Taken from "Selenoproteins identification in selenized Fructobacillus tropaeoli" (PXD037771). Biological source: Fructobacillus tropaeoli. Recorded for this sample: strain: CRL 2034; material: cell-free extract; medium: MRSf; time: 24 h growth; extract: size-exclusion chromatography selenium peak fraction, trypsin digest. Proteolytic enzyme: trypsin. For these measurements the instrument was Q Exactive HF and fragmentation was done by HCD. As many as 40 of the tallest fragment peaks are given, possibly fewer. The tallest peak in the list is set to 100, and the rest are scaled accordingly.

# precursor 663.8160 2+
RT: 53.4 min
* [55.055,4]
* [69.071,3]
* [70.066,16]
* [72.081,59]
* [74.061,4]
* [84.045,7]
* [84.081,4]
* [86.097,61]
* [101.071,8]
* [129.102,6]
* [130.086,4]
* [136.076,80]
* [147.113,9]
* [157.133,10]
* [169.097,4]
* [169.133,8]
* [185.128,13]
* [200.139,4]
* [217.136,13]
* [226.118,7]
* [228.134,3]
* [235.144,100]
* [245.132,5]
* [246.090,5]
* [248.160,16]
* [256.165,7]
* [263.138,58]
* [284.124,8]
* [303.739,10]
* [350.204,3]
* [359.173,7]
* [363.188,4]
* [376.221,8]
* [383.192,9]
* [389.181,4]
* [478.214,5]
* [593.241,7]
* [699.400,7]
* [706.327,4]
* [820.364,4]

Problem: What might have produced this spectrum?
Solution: YVIMNLDDDTK (near certain, 99%)

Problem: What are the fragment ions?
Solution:
147.113,y1
248.160,y2
363.188,y3
478.214,y4
593.241,y5
706.327,y6
820.364,y7
263.138,b2
376.221,b3
129.102,y1-H2O
130.086,y1-NH3
245.132,b2-H2O
235.144,a2
200.139,internal-NL-CO
228.134,internal-NL
246.090,internal-MN
359.173,internal-IMN
72.081,Imm-V
74.061,Imm-T
84.081,Imm-K-NH3
86.097,Imm-L/I
136.076,Imm-Y